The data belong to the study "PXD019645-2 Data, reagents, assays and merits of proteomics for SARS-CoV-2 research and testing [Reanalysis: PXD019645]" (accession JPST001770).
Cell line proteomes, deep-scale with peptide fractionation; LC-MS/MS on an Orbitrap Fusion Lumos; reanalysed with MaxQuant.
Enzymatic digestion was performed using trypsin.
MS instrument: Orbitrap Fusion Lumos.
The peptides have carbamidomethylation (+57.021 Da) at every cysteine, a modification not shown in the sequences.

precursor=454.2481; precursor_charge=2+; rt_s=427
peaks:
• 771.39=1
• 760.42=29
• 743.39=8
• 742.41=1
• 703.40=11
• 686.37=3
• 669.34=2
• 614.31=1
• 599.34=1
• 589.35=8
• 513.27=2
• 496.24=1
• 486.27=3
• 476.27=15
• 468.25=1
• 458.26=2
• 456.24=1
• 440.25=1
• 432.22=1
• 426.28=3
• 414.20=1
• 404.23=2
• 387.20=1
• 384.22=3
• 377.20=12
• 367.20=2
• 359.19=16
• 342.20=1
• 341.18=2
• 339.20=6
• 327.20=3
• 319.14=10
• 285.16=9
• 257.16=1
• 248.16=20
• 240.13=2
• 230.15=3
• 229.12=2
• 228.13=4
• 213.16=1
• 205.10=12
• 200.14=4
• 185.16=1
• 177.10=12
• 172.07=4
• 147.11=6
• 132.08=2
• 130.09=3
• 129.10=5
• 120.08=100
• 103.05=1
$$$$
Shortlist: {"FGNLVETK": "very high, 99%"}
Elemental formula: C41H66N10O13
Error: +0.6 ppm
Backbone bonds with an ion: 7 of 7
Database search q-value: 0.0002
Stretches of unproven order: none
Peak identities:
120.08 → immonium F
129.10 → y(1)-H2O
130.09 → y(1)-NH3
147.11 → y(1)
172.07 → int. GN
177.10 → a(2)
185.16 → int. LV-CO
200.14 → int. NL-CO
205.10 → b(2)
213.16 → int. LV
228.13 → int. NL
229.12 → int. VE
230.15 → y(2)-H2O
248.16 → y(2)
285.16 → int. GNL
319.14 → b(3)
327.20 → int. NLV
342.20 → int. LVE
359.19 → y(3)-H2O
377.20 → y(3)
384.22 → int. GNLV
404.23 → a(4)
432.22 → b(4)
456.24 → int. NLVE
458.26 → y(4)-H2O
476.27 → y(4)
589.35 → y(5)
686.37 → y(6)-NH3
703.40 → y(6)
742.41 → y(7)-H2O
743.39 → y(7)-NH3
760.42 → y(7)